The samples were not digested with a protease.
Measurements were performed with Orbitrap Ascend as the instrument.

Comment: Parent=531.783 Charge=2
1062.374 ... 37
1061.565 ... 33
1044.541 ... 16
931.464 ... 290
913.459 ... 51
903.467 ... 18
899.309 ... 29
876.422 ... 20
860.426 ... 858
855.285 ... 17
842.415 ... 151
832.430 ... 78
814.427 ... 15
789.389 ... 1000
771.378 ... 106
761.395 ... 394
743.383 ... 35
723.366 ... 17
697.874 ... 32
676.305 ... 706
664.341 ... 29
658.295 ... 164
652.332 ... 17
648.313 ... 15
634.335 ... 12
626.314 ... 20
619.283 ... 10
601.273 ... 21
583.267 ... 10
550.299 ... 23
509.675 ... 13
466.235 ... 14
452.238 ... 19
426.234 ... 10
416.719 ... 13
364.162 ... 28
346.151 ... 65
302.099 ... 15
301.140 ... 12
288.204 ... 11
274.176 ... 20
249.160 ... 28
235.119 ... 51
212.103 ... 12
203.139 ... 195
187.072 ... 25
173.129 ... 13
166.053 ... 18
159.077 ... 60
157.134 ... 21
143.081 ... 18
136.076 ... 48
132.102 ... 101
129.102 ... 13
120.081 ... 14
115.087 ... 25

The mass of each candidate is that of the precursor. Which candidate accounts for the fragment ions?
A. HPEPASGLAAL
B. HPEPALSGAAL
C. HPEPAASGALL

A = HPEPASGLAAL.

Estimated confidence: almost certain
Fragment assignments:
132.102 y1
203.139 y2
274.176 y3
235.119 b2
364.162 b3
619.283 b6
676.305 b7
789.389 b8
860.426 b9
931.464 b10
466.235 b10^2
346.151 b3-H2O
601.273 b6-H2O
301.140 b6-H2O^2
658.295 b7-H2O
771.378 b8-H2O
842.415 b9-H2O
913.459 b10-H2O
648.313 a7
832.430 a9
903.467 a10
115.087 internal AA-CO
143.081 internal AA
159.077 internal AS
426.234 internal PASGL
Likely also present: DADPNFDRL (2+), giving b2 187.072, y2 288.204, b3 302.099, y4 550.299, y5 664.341, y6 761.395, y7 876.422